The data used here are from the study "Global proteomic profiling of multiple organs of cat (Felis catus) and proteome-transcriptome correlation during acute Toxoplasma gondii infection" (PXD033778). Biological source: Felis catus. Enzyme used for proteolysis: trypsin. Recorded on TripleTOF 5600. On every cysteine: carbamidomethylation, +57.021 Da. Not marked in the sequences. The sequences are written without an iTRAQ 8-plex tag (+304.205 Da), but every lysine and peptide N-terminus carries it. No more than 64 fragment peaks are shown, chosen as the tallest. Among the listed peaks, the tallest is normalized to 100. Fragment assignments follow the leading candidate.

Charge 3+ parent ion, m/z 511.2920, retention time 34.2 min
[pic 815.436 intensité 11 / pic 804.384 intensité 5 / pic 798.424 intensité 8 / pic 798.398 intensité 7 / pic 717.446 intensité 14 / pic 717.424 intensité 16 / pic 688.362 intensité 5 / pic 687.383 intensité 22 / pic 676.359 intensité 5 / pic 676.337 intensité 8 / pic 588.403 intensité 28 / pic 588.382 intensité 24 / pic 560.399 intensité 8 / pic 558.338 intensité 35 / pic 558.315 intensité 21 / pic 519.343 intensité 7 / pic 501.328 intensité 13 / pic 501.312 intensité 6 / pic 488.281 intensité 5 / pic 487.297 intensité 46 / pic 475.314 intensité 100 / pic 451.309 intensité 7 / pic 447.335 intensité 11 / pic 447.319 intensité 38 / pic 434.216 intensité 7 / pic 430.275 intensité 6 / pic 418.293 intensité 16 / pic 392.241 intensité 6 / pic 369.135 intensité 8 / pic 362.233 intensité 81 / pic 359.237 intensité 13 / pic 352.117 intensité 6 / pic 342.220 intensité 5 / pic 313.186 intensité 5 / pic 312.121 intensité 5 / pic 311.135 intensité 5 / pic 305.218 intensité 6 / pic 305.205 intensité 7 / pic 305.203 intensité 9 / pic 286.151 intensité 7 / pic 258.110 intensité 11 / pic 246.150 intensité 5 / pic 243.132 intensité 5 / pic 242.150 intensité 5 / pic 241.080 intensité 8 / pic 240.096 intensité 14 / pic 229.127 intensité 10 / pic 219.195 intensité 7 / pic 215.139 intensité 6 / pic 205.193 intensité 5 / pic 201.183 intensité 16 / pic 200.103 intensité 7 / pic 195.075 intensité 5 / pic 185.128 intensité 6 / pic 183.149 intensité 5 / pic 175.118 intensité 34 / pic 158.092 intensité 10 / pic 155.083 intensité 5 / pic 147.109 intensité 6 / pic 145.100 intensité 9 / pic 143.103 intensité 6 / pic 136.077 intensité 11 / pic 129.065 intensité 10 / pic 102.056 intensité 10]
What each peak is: 175.118 y(1)+ +R; 359.237 y(3)+ +LA; 430.275 y(4)+ +A; 487.297 y(5)+ +G; 558.338 y(6)+ +A; 687.383 y(7)+ +E; 815.436 y(8)+ +Q; 362.233 b(1)+ +G; 475.314 b(2)+ +L; 588.403 b(3)+ +L; 717.446 b(4)+ +E; 158.092 y(1)-NH3+; 229.127 y(2)-NH3+; 342.220 y(3)-NH3+; 798.398 y(8)-NH3+; 447.319 a(2)+; 560.399 a(3)+; 129.065 AG internal; 185.128 AL internal; 200.103 AGA internal; 215.139 LE-CO internal; 240.096 EQ-H2O internal; 242.150 GAL internal; 243.132 LE internal; 258.110 EQ internal; 313.186 AGAL internal; 102.056 immonium E
Peptide candidates: {"GLLEQEAGALAR": "99%"}
Formula: C59[13C]7H114N19[15N]O21
Error: -8.5 ppm
Matched intensity: 64%
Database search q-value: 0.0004
Taxon: Felis catus
Order not fixed by the main ion series: L10-A11